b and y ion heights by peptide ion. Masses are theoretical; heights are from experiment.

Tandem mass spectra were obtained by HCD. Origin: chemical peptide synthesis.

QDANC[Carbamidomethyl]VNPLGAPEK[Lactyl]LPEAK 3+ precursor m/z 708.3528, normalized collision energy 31
147.113 Th / 48.12 y_1
218.150 Th / 21.56 y_2
244.093 Th / 13.85 b_2
315.130 Th / 5.74 b_3
379.226 Th / 0.63 y_6^2+
429.173 Th / 12.67 b_4
444.245 Th / 100.00 y_4
492.274 Th / 65.38 y_8^2+
527.793 Th / 4.95 y_9^2+
557.329 Th / 17.70 y_5
661.372 Th / 23.66 y_12^2+
718.393 Th / 1.06 y_13^2+
757.445 Th / 15.19 y_6
783.865 Th / 2.12 b_14^2+
886.488 Th / 9.72 y_7
899.368 Th / 1.97 b_8
983.541 Th / 56.88 y_8
1054.578 Th / 1.69 y_9
1111.599 Th / 47.53 y_10
1224.683 Th / 4.34 y_11
1321.736 Th / 7.62 y_12

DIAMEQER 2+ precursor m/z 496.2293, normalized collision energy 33
175.119 Th / 44.80 y_1
229.118 Th / 31.01 b_2
300.155 Th / 9.75 b_3
304.162 Th / 8.58 y_2
432.220 Th / 10.78 y_3
561.263 Th / 25.12 y_4
692.303 Th / 33.23 y_5
763.340 Th / 100.00 y_6

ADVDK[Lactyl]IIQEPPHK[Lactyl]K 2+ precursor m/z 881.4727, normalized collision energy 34
147.113 Th / 5.92 y_1
187.071 Th / 1.72 b_2
286.140 Th / 6.70 b_3
347.229 Th / 10.83 y_2
401.167 Th / 9.88 b_4
484.288 Th / 14.42 y_3
581.335 Th / 17.09 y_9^2+
581.341 Th / 17.09 y_4
601.283 Th / 33.28 b_5
678.393 Th / 100.00 y_5
714.367 Th / 13.27 b_6
807.436 Th / 9.07 y_6
935.495 Th / 11.52 y_7
1048.579 Th / 47.53 y_8
1084.552 Th / 3.72 b_9
1161.663 Th / 24.05 y_9
1476.806 Th / 3.72 y_11

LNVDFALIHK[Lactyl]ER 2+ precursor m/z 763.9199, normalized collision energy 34
175.119 Th / 40.48 y_1
228.134 Th / 100.00 b_2
304.162 Th / 7.45 y_2
327.203 Th / 12.47 b_3
434.256 Th / 4.88 y_6^2+
442.230 Th / 11.79 b_4
469.775 Th / 7.95 y_7^2+
504.278 Th / 33.45 y_3
543.309 Th / 10.74 y_8^2+
600.822 Th / 10.08 y_9^2+
641.337 Th / 94.87 y_4
650.356 Th / 10.51 y_10^2+
660.335 Th / 8.93 b_6
754.421 Th / 63.92 y_5
773.419 Th / 4.78 b_7
867.505 Th / 64.40 y_6
938.542 Th / 77.69 y_7
1085.610 Th / 61.47 y_8
1200.637 Th / 96.68 y_9
1299.706 Th / 30.52 y_10
1413.749 Th / 6.99 y_11

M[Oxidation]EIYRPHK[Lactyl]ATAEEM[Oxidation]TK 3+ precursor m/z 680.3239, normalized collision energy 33
147.113 Th / 45.58 y_1
248.160 Th / 47.46 y_2
277.085 Th / 74.51 b_2
390.169 Th / 58.69 b_3
395.196 Th / 24.87 y_3
472.226 Th / 12.18 b_7^2+
524.238 Th / 21.44 y_4
548.763 Th / 7.42 y_9^2+
572.284 Th / 39.50 b_8^2+
607.803 Th / 25.73 b_9^2+
653.281 Th / 17.46 y_5
658.327 Th / 13.90 b_10^2+
665.819 Th / 9.17 y_11^2+
709.334 Th / 17.63 b_5
724.318 Th / 34.50 y_6
743.870 Th / 25.68 y_12^2+
758.367 Th / 12.19 b_12^2+
822.888 Th / 20.98 b_13^2+
825.401 Th / 100.00 y_13^2+
881.943 Th / 86.38 y_14^2+
896.403 Th / 73.97 y_8
896.406 Th / 73.97 b_14^2+
943.445 Th / 33.33 b_7
946.465 Th / 38.84 y_15^2+
1096.519 Th / 19.85 y_9

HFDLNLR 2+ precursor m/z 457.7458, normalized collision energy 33
175.119 Th / 53.22 y_1
285.135 Th / 22.90 b_2
288.203 Th / 32.42 y_2
400.162 Th / 5.21 b_3
402.246 Th / 7.09 y_3
513.246 Th / 2.19 b_4
515.330 Th / 50.78 y_4
627.289 Th / 6.08 b_5
630.357 Th / 69.82 y_5
777.425 Th / 100.00 y_6

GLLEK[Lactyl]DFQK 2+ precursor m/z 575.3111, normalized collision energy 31
147.113 Th / 79.00 y_1
171.113 Th / 72.46 b_2
275.171 Th / 12.76 y_2
284.197 Th / 22.94 b_3
413.239 Th / 2.01 b_4
422.240 Th / 21.85 y_3
433.716 Th / 8.53 y_6^2+
490.258 Th / 28.15 y_7^2+
537.267 Th / 34.38 y_4
613.356 Th / 1.56 b_5
737.383 Th / 51.81 y_5
866.425 Th / 100.00 y_6
875.451 Th / 3.68 b_7
979.509 Th / 75.34 y_7
1003.509 Th / 0.95 b_8

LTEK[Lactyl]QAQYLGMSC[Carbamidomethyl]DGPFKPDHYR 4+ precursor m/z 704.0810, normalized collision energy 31
175.119 Th / 46.31 y_1
215.139 Th / 28.91 b_2
272.652 Th / 0.75 b_4^2+
336.682 Th / 16.24 b_5^2+
338.182 Th / 13.82 y_2
344.182 Th / 13.28 b_3
372.200 Th / 38.94 b_6^2+
475.241 Th / 77.44 y_3
481.746 Th / 23.69 y_7^2+
517.761 Th / 2.37 b_8^2+
544.298 Th / 31.01 b_4
558.783 Th / 53.96 y_9^2+
574.303 Th / 5.56 b_9^2+
590.268 Th / 2.78 y_4
616.296 Th / 15.21 y_10^2+
672.356 Th / 34.30 b_5
687.321 Th / 100.00 y_5
709.668 Th / 1.75 b_18^3+
739.828 Th / 0.53 y_12^2+
743.393 Th / 34.16 b_6
815.416 Th / 4.92 y_6
833.859 Th / 27.61 y_14^2+
871.452 Th / 56.54 b_7
962.484 Th / 6.86 y_7
1034.515 Th / 25.20 b_8
1059.537 Th / 5.90 y_8
1116.558 Th / 27.88 y_9
1147.599 Th / 0.67 b_9
1231.585 Th / 4.39 y_10
1300.089 Th / 2.97 y_21^2+
1582.724 Th / 1.03 b_13